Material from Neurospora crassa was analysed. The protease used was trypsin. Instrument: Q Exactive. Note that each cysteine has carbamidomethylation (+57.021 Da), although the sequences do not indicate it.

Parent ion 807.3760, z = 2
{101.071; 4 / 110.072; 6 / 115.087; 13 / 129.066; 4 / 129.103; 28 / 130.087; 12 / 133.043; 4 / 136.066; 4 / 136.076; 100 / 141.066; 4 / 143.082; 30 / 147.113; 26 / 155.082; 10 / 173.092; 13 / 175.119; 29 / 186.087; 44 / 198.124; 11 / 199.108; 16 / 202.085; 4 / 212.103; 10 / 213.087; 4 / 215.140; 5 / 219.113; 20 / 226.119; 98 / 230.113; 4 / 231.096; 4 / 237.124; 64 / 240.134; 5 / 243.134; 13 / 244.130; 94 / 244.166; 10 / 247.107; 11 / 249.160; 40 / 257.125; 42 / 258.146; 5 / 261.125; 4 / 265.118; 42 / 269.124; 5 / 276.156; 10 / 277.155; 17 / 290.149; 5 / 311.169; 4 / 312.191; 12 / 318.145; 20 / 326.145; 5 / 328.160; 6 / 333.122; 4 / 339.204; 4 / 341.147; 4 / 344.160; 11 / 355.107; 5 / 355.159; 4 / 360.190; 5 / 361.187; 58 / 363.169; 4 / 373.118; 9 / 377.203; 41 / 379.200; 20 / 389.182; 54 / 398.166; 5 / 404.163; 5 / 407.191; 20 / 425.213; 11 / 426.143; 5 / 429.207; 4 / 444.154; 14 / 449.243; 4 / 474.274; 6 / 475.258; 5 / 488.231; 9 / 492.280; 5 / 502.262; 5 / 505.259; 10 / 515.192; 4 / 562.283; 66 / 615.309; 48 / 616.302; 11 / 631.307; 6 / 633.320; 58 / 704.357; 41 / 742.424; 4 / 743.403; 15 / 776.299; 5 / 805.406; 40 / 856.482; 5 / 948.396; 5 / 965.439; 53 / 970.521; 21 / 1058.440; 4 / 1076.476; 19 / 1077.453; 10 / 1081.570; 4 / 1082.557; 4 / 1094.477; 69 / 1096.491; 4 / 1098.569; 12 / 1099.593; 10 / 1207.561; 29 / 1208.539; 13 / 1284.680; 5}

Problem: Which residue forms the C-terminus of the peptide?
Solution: K, that is, lysine.

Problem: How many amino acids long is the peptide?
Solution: 15 amino acid residues.

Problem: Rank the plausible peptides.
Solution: AATYIECTAAGQTEK
Estimated probability: 0.99

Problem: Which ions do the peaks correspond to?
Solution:
136.076  imm. Y
226.119  b3-H2O
244.130  b3
1094.477  y10
562.283  y5
237.124  internal-TY-CO
633.320  y6
389.182  b4-H2O
965.439  y9
615.309  y6-H2O
186.087  internal-GQ
265.118  internal-TY
257.125  internal-AGQ
377.203  y3
704.357  y7
249.160  internal-YI-CO
805.406  y8
143.082  b2
1207.561  y11
129.103  y1-H2O
147.113  y1
379.200  a4
407.191  b4
1076.476  y10-H2O
277.155  internal-YI
173.092  internal-AT
115.087  a2
243.134  internal-IE
130.087  y1-NH3
247.107  internal-TY-H2O
1077.453  y10-NH3
505.259  y4
212.103  internal-QT-H2O
276.156  y2
155.082  internal-AT-H2O
488.231  y4-NH3
328.160  internal-AAGQ
631.307  b6-H2O
258.146  y2-H2O
502.262  b5-H2O
215.140  internal-IE-CO
404.163  internal-CTAA
213.087  internal-TE-H2O
333.122  internal-CTA
231.096  internal-TE
230.113  internal-QT
449.243  internal-ATYI
101.071  imm. Q
129.066  internal-AG
133.043  imm. C(cam)

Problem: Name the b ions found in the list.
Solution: b2, b3 and b4.

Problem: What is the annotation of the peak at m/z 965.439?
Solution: At m/z 965.439 the ion is y9, which denotes the last 9 residues (CTAAGQTEK), charge 1+.

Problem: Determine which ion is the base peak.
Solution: You are looking at imm. Y at m/z 136.076, which corresponds to the immonium ion of tyrosine.